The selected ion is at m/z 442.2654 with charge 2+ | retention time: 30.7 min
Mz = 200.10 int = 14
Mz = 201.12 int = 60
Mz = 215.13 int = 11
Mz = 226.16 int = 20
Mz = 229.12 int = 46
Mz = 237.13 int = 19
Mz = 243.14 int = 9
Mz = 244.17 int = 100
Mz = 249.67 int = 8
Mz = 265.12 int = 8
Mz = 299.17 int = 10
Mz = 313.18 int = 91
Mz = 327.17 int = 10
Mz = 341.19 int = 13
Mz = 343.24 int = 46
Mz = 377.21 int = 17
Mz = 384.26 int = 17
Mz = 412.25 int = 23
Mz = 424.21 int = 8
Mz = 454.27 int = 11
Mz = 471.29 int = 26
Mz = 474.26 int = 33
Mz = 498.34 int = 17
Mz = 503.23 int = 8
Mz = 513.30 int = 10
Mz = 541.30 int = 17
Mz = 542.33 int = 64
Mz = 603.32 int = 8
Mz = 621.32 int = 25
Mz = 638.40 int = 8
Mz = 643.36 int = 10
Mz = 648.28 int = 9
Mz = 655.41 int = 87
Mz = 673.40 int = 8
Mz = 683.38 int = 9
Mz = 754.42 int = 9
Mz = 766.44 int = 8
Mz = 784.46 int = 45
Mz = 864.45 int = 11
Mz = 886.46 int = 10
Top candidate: VEIAQVPK 0.99
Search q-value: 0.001 | Protein: UTP--glucose-1-phosphate uridylyltransferase (Ugp2, A0A9K3Y8H8) | Position in protein: 305-312 | Protein's organism: Rattus norvegicus | Observed mass: 882.516 Da | Order taken from the database: P7-K8
Annotation:
Mz = 200.10 int = 14 label = internal AQ
Mz = 201.12 int = 60 label = a2+
Mz = 215.13 int = 11 label = ?
Mz = 226.16 int = 20 label = ?
Mz = 229.12 int = 46 label = b2+
Mz = 237.13 int = 19 label = ?
Mz = 243.14 int = 9 label = ?
Mz = 244.17 int = 100 label = y2+
Mz = 249.67 int = 8 label = ?
Mz = 265.12 int = 8 label = ?
Mz = 299.17 int = 10 label = ?
Mz = 313.18 int = 91 label = ?
Mz = 327.17 int = 10 label = ?
Mz = 341.19 int = 13 label = ?
Mz = 343.24 int = 46 label = y3+
Mz = 377.21 int = 17 label = ?
Mz = 384.26 int = 17 label = ?
Mz = 412.25 int = 23 label = ?
Mz = 424.21 int = 8 label = ?
Mz = 454.27 int = 11 label = y4-NH3+
Mz = 471.29 int = 26 label = y4+
Mz = 474.26 int = 33 label = ?
Mz = 498.34 int = 17 label = ?
Mz = 503.23 int = 8 label = ?
Mz = 513.30 int = 10 label = a5+
Mz = 541.30 int = 17 label = b5+
Mz = 542.33 int = 64 label = y5+
Mz = 603.32 int = 8 label = ?
Mz = 621.32 int = 25 label = ?
Mz = 638.40 int = 8 label = ?
Mz = 643.36 int = 10 label = ?
Mz = 648.28 int = 9 label = ?
Mz = 655.41 int = 87 label = y6+
Mz = 673.40 int = 8 label = ?
Mz = 683.38 int = 9 label = ?
Mz = 754.42 int = 9 label = ?
Mz = 766.44 int = 8 label = y7-H2O+
Mz = 784.46 int = 45 label = y7+
Mz = 864.45 int = 11 label = ?
Mz = 886.46 int = 10 label = ?

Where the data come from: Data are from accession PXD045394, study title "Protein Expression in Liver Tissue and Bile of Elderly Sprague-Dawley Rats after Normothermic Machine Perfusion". The sample originates from Rattus norvegicus. The sample: strain: Sprague-Dawley; material: liver tissue. The peptides come from proteins digested with trypsin. What were the spectra measured on? impact II.